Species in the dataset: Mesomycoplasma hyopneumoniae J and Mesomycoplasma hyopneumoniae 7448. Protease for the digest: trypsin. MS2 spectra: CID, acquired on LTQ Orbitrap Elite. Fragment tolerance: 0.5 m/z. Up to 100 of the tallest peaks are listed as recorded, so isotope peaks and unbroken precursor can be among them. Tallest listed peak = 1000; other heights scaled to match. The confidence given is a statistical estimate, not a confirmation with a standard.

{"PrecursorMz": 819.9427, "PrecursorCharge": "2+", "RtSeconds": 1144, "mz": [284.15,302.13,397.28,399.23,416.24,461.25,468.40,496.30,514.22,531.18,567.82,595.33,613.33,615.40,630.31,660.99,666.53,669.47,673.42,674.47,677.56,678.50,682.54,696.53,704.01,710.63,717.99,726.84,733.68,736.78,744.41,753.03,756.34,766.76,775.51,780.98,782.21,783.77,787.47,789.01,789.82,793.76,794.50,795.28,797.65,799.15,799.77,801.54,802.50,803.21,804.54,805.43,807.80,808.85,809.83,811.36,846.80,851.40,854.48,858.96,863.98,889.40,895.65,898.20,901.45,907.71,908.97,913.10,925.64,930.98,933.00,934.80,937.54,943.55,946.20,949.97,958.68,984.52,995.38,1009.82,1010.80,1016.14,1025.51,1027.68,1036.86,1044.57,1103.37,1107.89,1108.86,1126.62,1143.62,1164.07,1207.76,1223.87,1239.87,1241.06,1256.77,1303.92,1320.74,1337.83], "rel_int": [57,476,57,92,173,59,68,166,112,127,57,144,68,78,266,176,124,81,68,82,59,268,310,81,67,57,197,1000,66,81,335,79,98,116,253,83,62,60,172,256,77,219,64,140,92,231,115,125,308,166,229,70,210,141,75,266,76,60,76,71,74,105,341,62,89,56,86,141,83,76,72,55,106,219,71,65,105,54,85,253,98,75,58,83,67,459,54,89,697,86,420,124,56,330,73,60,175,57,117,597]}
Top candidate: VSPVIVTKANVDNPDA (secure)
Chemical formula: C71H119N19O25 | Calculated monoisotopic mass: 1637.8625 Da | Protein match: 46 kDa surface antigen (p46, P0C0J8) | Protein positions: 401-416 | Organism: Mesomycoplasma hyopneumoniae
Marked peaks: y(3) (302.13), y(4) (416.24), y(5) (531.18), y(6) (630.31), y(7) (744.41), y(9) (943.55), y(10) (1044.57), y(11) (1143.62), y(12) (1256.77), y(14)^2 (726.84), b(5) (496.30), b(6) (595.33), b(7) (696.53), b(9) (895.65), b(10) (1009.82), b(11) (1108.86), b(12) (1223.87), b(13) (1337.83), b(15)^2 (775.51), y(4)-NH3 (399.23), y(5)-NH3 (514.22), y(6)-NH3 (613.33), y(11)-NH3 (1126.62), b(7)-H2O (678.50), b(13)-NH3 (1320.74), a(5) (468.40), b(13)^2 or y(13)-H2O^2 (669.47), b(14)^2 or y(14)-H2O^2 (717.99), b(10)+i (1010.80)